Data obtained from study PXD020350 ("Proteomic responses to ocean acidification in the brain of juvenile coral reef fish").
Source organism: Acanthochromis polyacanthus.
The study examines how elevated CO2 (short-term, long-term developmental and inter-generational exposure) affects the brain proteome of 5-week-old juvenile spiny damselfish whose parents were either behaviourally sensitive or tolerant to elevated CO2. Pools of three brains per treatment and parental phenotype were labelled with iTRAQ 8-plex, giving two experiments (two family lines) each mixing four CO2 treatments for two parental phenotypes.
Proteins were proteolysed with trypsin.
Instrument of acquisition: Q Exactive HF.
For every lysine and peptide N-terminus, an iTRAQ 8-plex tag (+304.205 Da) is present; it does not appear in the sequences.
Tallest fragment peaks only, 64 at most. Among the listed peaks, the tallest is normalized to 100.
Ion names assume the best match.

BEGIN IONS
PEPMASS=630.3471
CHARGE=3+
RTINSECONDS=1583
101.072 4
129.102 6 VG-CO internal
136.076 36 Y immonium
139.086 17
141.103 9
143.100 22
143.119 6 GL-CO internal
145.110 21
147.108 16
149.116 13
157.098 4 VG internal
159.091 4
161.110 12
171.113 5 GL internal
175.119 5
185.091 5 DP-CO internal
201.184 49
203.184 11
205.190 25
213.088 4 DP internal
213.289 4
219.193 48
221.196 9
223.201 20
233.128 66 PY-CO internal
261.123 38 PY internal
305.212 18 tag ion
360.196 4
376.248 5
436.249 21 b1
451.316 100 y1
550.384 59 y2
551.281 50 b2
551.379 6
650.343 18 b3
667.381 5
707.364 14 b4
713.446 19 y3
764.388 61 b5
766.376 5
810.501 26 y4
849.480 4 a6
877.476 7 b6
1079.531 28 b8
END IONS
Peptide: MDVGGLSDPYVK
Estimated confidence: 99%
Monoisotopic mass: 1888.0226 Da | Intensity explained: 65% | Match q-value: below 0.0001